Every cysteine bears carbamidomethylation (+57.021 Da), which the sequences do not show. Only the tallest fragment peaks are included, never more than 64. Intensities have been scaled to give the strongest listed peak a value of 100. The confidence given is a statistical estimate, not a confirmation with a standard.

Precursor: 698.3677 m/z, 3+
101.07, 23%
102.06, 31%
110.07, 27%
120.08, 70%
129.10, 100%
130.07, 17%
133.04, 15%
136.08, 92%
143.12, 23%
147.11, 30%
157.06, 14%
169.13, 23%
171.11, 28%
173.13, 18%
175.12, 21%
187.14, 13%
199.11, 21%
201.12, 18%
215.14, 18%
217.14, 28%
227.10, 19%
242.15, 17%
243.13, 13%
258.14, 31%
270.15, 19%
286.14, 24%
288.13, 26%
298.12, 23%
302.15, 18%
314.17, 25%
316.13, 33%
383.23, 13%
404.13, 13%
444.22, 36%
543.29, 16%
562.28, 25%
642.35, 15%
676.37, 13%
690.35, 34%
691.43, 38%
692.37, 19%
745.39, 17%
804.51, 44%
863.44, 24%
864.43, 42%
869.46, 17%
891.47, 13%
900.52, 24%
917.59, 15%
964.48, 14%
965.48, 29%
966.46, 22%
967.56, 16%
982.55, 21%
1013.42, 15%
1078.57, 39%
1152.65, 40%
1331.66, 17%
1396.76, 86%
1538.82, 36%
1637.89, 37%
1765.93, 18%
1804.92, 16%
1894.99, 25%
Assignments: 691.43: y(5), 804.51: y(6) +I, 917.59: y(7) +L, 1538.82: y(12), 1637.89: y(13) +V, 1765.93: y(14) +Q, 1894.99: y(15) +E, 199.11: b(2) +TP, 171.11: a(2), 692.37: precursor-H2O+++, 101.07: imm Q, 102.06: imm E, 136.08: imm Y
Candidate sequences:
* TPEQVAEEEYLIQELR[Label:13C(6)15N(4)]K[Label:13C(6)15N(2)] (likely, 70%)
Precursor neutral mass: 2092.081 Da

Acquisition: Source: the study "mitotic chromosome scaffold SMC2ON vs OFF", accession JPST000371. The sample under study is from Gallus gallus. The study compares the protein composition of mitotic chromosome scaffolds from chicken cells with the condensin subunit SMC2 switched on or off. It uses SILAC labelling so that both conditions are mixed and quantified within the same runs. Experimental condition: material: mitotic chromosome scaffold; silac mix: SMC2 on versus SMC2 off. Protein digestion was performed with trypsin. Acquisition was done on LTQ Orbitrap Velos.